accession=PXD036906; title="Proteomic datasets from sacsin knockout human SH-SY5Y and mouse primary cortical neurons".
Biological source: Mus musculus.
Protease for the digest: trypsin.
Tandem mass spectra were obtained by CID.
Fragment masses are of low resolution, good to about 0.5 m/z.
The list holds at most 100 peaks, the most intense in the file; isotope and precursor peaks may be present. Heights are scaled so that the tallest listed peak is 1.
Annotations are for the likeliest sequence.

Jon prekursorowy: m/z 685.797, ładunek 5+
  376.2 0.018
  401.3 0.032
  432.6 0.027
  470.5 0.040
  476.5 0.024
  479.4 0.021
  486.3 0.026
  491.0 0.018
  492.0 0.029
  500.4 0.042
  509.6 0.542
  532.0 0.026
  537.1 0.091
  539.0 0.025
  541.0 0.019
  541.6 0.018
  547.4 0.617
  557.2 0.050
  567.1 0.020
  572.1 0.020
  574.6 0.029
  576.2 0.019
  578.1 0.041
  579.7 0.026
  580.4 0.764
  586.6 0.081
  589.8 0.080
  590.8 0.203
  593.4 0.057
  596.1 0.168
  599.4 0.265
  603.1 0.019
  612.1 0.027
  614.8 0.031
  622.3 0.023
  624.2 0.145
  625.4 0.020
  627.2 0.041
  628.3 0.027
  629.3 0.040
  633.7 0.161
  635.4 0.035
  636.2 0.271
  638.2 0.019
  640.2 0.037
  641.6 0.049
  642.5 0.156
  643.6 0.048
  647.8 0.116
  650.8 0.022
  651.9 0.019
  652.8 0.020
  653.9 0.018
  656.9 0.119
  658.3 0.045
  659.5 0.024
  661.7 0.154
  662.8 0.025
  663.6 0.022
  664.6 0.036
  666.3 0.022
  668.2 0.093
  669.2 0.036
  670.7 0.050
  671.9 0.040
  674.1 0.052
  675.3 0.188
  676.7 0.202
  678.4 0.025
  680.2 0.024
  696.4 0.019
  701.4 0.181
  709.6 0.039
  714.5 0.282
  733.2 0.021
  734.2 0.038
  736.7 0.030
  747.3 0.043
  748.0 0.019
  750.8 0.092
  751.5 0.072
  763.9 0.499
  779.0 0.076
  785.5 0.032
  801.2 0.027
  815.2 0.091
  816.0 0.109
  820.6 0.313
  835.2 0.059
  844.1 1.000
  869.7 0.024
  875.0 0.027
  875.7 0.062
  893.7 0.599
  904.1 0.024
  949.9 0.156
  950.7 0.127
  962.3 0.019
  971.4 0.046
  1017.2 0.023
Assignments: 537.1 is y9++, 701.4 is y12++ +DTL, 844.1 is y15++ +GEV, 893.7 is y16++ +V, 596.1 is y16+++, 949.9 is y17++ +L, 714.5 is b10++, 763.9 is b11++ +V, 820.6 is b12++ +L
Possible peptides:
1. (tmt)-K(tmt)IPTGAEASNVLVGEVDTLDRPIVAFVR, probability 99%
Chemical formula: C148[13C]8H260N38[15N]2O45
Calculated monoisotopic mass: 3423.9495 Da
Backbone bonds with an ion: 6 of 27
From protein: Electroneutral sodium bicarbonate exchanger 1 (Slc4a8, Q8JZR6)